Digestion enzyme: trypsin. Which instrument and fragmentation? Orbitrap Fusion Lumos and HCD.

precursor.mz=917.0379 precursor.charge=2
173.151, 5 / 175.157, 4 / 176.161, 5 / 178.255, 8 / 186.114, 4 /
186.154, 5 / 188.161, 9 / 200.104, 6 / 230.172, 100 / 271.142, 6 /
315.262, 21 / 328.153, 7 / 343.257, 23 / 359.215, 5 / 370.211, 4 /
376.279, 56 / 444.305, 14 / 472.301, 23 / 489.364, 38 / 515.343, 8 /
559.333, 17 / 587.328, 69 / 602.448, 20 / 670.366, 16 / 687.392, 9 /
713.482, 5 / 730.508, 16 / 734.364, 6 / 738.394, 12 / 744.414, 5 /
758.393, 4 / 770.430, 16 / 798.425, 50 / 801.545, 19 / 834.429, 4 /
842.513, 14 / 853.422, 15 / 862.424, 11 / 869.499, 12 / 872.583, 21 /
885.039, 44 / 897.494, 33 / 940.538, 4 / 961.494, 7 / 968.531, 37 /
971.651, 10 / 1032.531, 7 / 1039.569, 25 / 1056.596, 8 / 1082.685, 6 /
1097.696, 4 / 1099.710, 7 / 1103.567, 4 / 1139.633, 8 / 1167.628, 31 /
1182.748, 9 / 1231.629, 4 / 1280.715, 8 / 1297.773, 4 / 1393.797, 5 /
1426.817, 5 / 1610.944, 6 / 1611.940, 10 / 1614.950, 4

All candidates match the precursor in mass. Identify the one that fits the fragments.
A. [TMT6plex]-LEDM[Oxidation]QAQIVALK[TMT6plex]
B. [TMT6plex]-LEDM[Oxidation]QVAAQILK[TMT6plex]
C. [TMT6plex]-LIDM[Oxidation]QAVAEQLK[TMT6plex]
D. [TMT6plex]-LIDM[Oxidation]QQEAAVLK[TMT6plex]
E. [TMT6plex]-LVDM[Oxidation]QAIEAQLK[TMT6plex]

The peptide is [TMT6plex]-LEDM[Oxidation]QVAAQILK[TMT6plex] (B).

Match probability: 99%
Peak identities:
376.279	y1
489.364	y2
602.448	y3
730.508	y4
801.545	y5
872.583	y6
971.651	y7
1099.710	y8
343.257	b1
472.301	b2
587.328	b3
734.364	b4
862.424	b5
961.494	b6
1032.531	b7
1103.567	b8
1231.629	b9
713.482	y4-NH3
1082.685	y8-NH3
1182.748	y9-CH4SO
1297.773	y10-CH4SO
1426.817	y11-CH4SO
670.366	b4-CH4SO
798.425	b5-CH4SO
897.494	b6-CH4SO
968.531	b7-CH4SO
1039.569	b8-CH4SO
1167.628	b9-CH4SO
1280.715	b10-CH4SO
1393.797	b11-CH4SO
315.262	a1
444.305	a2
559.333	a3
834.429	a5
885.039	parent-CH4SO++
200.104	internal AQ
271.142	internal AAQ
370.211	internal QVAA
230.172	whole tag